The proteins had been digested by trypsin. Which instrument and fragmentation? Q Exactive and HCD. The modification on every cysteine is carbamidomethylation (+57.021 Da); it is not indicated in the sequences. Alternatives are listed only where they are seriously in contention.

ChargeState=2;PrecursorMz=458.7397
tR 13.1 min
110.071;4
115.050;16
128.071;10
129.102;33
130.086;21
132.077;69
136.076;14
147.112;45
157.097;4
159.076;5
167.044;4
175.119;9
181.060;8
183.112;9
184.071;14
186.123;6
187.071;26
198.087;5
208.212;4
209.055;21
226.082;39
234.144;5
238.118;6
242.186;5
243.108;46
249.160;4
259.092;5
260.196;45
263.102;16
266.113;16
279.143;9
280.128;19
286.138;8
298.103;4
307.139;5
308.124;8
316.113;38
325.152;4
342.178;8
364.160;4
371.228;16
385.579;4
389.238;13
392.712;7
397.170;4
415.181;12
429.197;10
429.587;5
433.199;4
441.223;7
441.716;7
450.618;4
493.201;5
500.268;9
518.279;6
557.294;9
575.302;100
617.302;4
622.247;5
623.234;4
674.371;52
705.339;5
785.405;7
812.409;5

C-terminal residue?
Lysine, written K.

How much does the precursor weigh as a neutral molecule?
915.465 Da; that is (m/z − 1.00728) times 2.

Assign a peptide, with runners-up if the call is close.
{"NQVGEELK": "99%"}

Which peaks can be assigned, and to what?
y1 = 147.11, y2 = 260.20, y3 = 389.24, y4 = 518.28, y5 = 575.30, y6 = 674.37, b2 = 243.11, b3 = 342.18, y1-H2O = 129.10, y1-NH3 = 130.09, y2-H2O = 242.19, y3-H2O = 371.23, y4-H2O = 500.27, y5-H2O = 557.29, y7-NH3 = 785.41, y7-H2O++ = 392.71, b2-NH3 = 226.08, b3-NH3 = 325.15, VG internal = 157.10, GE-CO internal = 159.08, GE internal = 187.07, EE internal = 259.09, VGE internal = 286.14, GEE-H2O internal = 298.10, GEE internal = 316.11, VGEE internal = 415.18, GEEL internal = 429.20

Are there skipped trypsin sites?
Missed cleavages: none.